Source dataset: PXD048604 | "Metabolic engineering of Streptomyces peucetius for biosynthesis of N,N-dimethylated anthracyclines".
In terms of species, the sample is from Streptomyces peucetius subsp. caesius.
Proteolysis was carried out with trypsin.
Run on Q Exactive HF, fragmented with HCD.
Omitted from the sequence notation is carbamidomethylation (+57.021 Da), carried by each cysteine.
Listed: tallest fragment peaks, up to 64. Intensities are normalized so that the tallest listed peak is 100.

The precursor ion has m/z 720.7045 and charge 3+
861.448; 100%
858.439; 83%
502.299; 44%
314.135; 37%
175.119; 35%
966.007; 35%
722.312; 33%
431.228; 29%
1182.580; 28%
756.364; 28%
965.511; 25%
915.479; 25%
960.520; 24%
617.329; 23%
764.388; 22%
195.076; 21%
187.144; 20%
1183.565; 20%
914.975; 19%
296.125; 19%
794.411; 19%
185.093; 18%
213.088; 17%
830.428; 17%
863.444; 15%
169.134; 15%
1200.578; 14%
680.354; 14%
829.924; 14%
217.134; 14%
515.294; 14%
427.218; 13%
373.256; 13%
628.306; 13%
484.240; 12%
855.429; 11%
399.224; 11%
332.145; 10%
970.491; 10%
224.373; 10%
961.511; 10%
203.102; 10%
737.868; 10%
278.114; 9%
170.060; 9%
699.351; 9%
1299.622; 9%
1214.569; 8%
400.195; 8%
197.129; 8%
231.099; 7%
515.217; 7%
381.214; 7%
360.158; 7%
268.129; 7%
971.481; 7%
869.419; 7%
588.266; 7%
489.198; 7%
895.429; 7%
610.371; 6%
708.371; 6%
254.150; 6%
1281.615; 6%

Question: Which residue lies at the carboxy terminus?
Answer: Arginine (R)

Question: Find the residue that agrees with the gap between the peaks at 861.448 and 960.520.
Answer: The peaks are 99.072 apart, matching valine (V) with residue mass 99.068.

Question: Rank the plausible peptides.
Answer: ETTLGALDRQDVPFDEVVR (0.99)

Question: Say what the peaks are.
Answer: 169.134 internal-VP-CO, 175.119 y1, 197.129 internal-VP, 203.102 a2, 213.088 b2-H2O, 231.099 b2, 314.135 b3-H2O, 332.145 b3, 360.158 internal-PFD, 373.256 y3, 400.195 internal-DRQ, 427.218 b4-H2O, 431.228 y7²⁺, 484.240 b5-H2O, 489.198 internal-PFDE, 502.299 y4, 588.266 internal-PFDEV, 617.329 y5, 680.354 y11²⁺, 737.868 y12²⁺, 764.388 y6, 794.411 y13²⁺, 829.924 y14²⁺, 830.428 y14²⁺ 13C, 858.439 y15²⁺, 861.448 y7, 914.975 y16²⁺, 915.479 y16²⁺ 13C, 960.520 y8, 965.511 y17²⁺, 966.007 y17²⁺ 13C, 1182.580 b11-H2O, 1183.565 b11-NH3, 1200.578 b11

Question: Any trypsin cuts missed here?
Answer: It contains 1, located after R9.

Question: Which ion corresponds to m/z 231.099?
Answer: The ion b2 gives the peak at m/z 231.099; it corresponds to the first 2 residues (ET), charge 1+.

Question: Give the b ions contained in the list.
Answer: b2, b3 and b11.

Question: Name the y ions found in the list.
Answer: y1, y3, y4, y5, y6, y7, y8, y11, y12, y13, y14, y15, y16 and y17.